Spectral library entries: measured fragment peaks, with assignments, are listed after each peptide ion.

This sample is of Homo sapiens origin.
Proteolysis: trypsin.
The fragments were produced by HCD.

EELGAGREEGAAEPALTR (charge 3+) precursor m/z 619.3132
| 102.055 | 14 | <a1>
| 110.072 | 5 |
| 120.081 | 2 |
| 129.066 | 6 | <internal GA>
| 129.103 | 2 |
| 136.076 | 6 |
| 167.082 | 2 |
| 169.097 | 2 | <internal PA>
| 175.119 | 9 | <y1>
| 195.077 | 6 |
| 201.087 | 5 | <internal AE>
| 212.060 | 5 |
| 212.075 | 6 |
| 212.084 | 2 |
| 212.102 | 4 |
| 213.087 | 7 |
| 231.097 | 19 | <a2>
| 240.098 | 7 |
| 241.082 | 15 | <b2-H2O>
| 259.093 | 28 | <b2>
| 276.167 | 4 | <y2>
| 279.174 | 30 | <y5++>
| 326.171 | 2 |
| 341.145 | 4 |
| 354.167 | 8 | <b3-H2O>
| 389.251 | 5 | <y3>
| 411.187 | 13 | <b4-H2O>
| 450.245 | 2 |
| 460.288 | 11 | <y4>
| 472.215 | 2 | <internal GREE>
| 482.224 | 4 | <b5-H2O>
| 505.734 | 2 | <b10-H2O++>
| 529.236 | 2 |
| 540.312 | 4 | <y5-NH3>
| 557.341 | 100 | <y5>
| 600.272 | 6 |
| 657.296 | 2 |
| 668.372 | 2 | <y6-H2O>
| 678.848 | 24 | <y13++>
| 686.383 | 16 | <y6>
| 714.367 | 16 | <y14++>
| 728.326 | 4 |
| 733.869 | 4 | <y15-H2O++>
| 740.835 | 2 |
| 742.877 | 89 | <y15++>
| 757.420 | 12 | <y7>
| 799.421 | 67 | <y16++>
| 800.351 | 5 |
| 805.859 | 2 |
| 822.902 | 2 |
| 855.880 | 4 |
| 863.937 | 4 | <y17++>
| 885.479 | 8 | <y9>
| 912.444 | 2 |
| 928.411 | 7 |
| 953.430 | 4 | <b9-H2O>
| 1010.456 | 16 | <b10-H2O>
| 1041.495 | 4 |
| 1081.493 | 16 | <b11-H2O>
| 1124.538 | 2 |
| 1152.529 | 11 | <b12-H2O>
| 1170.537 | 2 | <b12>
| 1281.566 | 8 | <b13-H2O>
| 1299.578 | 2 | <b13>
Chance of being right: 0.99

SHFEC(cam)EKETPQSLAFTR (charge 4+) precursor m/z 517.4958
| 101.071 | 7 | <Q immonium>
| 102.055 | 8 | <E immonium>
| 110.072 | 18 | <H immonium>
| 112.087 | 4 | <R-NH3 immonium>
| 115.087 | 22 |
| 116.071 | 5 |
| 120.081 | 55 | <F immonium>
| 129.102 | 24 |
| 130.086 | 7 |
| 136.076 | 18 |
| 143.118 | 4 |
| 144.077 | 4 |
| 147.113 | 8 |
| 157.134 | 11 | <internal LA-CO>
| 158.092 | 10 | <y1-NH3>
| 166.061 | 4 |
| 167.093 | 10 |
| 167.117 | 4 |
| 173.129 | 16 | <internal SL-CO>
| 175.119 | 36 | <y1>
| 185.128 | 12 | <internal LA>
| 191.118 | 11 | <internal AF-CO>
| 195.089 | 6 |
| 197.104 | 10 | <a2>
| 198.124 | 5 | <internal PQ-CO>
| 201.123 | 15 | <internal SL>
| 207.088 | 4 | <b2-H2O>
| 208.072 | 10 |
| 219.113 | 6 | <internal AF>
| 221.128 | 5 | <internal FT-CO>
| 225.098 | 78 | <b2>
| 226.119 | 16 | <internal PQ>
| 233.165 | 4 |
| 240.134 | 5 |
| 249.123 | 12 | <internal FT>
| 259.140 | 18 | <y2-NH3>
| 272.161 | 4 | <internal SLA>
| 276.166 | 19 | <y2>
| 277.119 | 4 | <internal FE>
| 295.140 | 8 | <internal PQS-H2O>
| 313.151 | 4 | <internal PQS>
| 372.166 | 19 | <b3>
| 404.240 | 7 |
| 406.209 | 7 | <y3-NH3>
| 423.235 | 48 | <y3>
| 477.247 | 5 | <y4-NH3>
| 494.272 | 100 | <y4>
| 501.210 | 15 | <b4>
| 515.210 | 4 | <b8-H2O++>
| 560.739 | 4 |
| 565.731 | 10 | <b9-H2O++>
| 574.736 | 24 | <b9++>
| 607.357 | 18 | <y5>
| 611.295 | 4 |
| 631.774 | 5 |
| 661.245 | 5 | <b5>
| 694.389 | 32 | <y6>
| 790.281 | 13 | <b6>
| 805.299 | 5 |
| 807.309 | 8 |
| 807.468 | 5 |
| 868.406 | 4 |
| 924.369 | 6 |
| 1148.462 | 5 | <b9>
Chance of being right: 0.99